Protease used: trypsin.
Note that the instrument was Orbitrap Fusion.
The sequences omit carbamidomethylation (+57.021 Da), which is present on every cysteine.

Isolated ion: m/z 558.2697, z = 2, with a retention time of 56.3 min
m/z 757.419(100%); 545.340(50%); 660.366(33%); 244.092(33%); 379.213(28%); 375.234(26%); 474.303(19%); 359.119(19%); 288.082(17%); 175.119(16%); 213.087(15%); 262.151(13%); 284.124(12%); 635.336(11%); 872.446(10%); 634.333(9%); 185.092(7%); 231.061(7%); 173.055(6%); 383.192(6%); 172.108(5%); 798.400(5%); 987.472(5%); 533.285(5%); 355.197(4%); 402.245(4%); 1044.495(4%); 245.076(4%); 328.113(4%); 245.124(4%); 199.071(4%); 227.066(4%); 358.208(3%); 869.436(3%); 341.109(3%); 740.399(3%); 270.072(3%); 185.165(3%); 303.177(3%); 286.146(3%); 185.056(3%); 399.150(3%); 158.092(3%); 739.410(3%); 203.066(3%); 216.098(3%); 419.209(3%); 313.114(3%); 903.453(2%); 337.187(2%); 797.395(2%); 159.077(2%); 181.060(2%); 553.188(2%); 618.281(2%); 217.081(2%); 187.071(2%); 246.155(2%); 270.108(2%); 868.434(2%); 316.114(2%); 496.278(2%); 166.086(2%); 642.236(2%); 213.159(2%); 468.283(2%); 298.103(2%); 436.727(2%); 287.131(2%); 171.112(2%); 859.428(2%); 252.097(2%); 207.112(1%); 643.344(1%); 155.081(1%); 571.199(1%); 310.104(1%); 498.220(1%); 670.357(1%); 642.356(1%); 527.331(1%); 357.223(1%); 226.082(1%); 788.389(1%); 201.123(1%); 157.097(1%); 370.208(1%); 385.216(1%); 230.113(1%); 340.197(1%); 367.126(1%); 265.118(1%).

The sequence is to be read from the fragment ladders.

Precursor record: m/z 558.2697 | charge 2+ | neutral mass 1114.525 Da.

y series, C-terminal residue first, counted from water plus a proton (19.018):
y1 175.119: +156.101 = R
y2 262.151: +87.032 = S
y3 375.234: +113.083 = L/I
y4 474.303: +99.069 = V
y5 545.340: +71.037 = A
y6 660.366: +115.026 = D
y7 757.419: +97.053 = P
y8 872.446: +115.027 = D
y9 987.472: +115.026 = D
y10 1044.495: +57.023 = G
The gap from the last y ion to the whole peptide (MH+) is 71.04, which corresponds to A

Starting from a proton (1.007), the b series reads from the N-terminus:
b? 244.092: +243.085 = a gap that could be D + Q, or E + N, or G + W
b? 359.119: +115.027 = D
b? 571.199: +212.080 = a gap that could be D + P
b? 642.236: +71.037 = A

The matched peptide is AGDDPDAVLSR, calculated mass 1114.525 Da. The mass differences alone cannot distinguish L from I.

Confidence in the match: 0.99
Fragment ions: 175.119 y1, 262.151 y2, 375.234 y3, 474.303 y4, 545.340 y5, 660.366 y6, 757.419 y7, 379.213 y7++, 872.446 y8, 436.727 y8++, 987.472 y9, 1044.495 y10, 244.092 b3, 359.119 b4, 571.199 b6, 642.236 b7, 158.092 y1-NH3, 245.124 y2-NH3, 357.223 y3-H2O, 358.208 y3-NH3, 527.331 y5-H2O, 642.356 y6-H2O, 643.344 y6-NH3, 739.410 y7-H2O, 740.399 y7-NH3, 370.208 y7-H2O++, 226.082 b3-H2O, 341.109 b4-H2O, 553.188 b6-H2O, 216.098 a3, 159.077 internal DA-CO, 171.112 internal AV, 173.055 internal GD, 185.092 internal DP-CO, 185.165 internal VL-CO, 187.071 internal DA, 201.123 internal LS, 203.066 internal DD-CO, 213.087 internal DP, 213.159 internal VL, 231.061 internal DD, 284.124 internal PDA, 288.082 internal GDD, 328.113 internal DDP, 383.192 internal PDAV, 399.150 internal DPDA, 496.278 internal PDAVL
Looks chimeric with: EDAYTMVQR [z=2] - 245.076 b2, 303.177 y2, 316.114 b3, 402.245 y3, 533.285 y4, 634.333 y5, 797.395 y6, 868.434 y7